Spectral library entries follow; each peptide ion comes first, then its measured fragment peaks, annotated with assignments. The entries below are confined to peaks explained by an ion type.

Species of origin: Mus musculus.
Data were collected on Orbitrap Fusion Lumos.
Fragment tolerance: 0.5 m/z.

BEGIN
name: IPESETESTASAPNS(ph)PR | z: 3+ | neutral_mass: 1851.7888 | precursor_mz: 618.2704
# Mass	Intensity	Ion
157.1	0.12	y1-H2O
175.1	0.23	y1
272.1	0.94	y2
312.2	0.13	a3 or y6-H3PO4(2+)
325.6	0.48	y5(2+)
341.2	0.13	y3-H3PO4
455.3	0.23	y4-H3PO4
552.3	1.00	y5-H3PO4
556.3	0.19	b5
600.3	0.13	y12-H3PO4(2+)
623.3	0.14	y6-H3PO4
639.3	0.15	b6-H2O
650.3	0.59	y5
651.3	0.22	y5 isotope
657.2	0.17	b6
710.4	0.51	y7-H3PO4
711.3	0.30	y7-H3PO4 isotope
742.3	0.18	b15-H3PO4(2+)
781.4	0.12	y8-H3PO4
786.4	0.24	b7
808.3	0.32	y7
809.4	0.17	y7 isotope
855.4	0.19	b8-H2O
END
Confidence in the match: 99%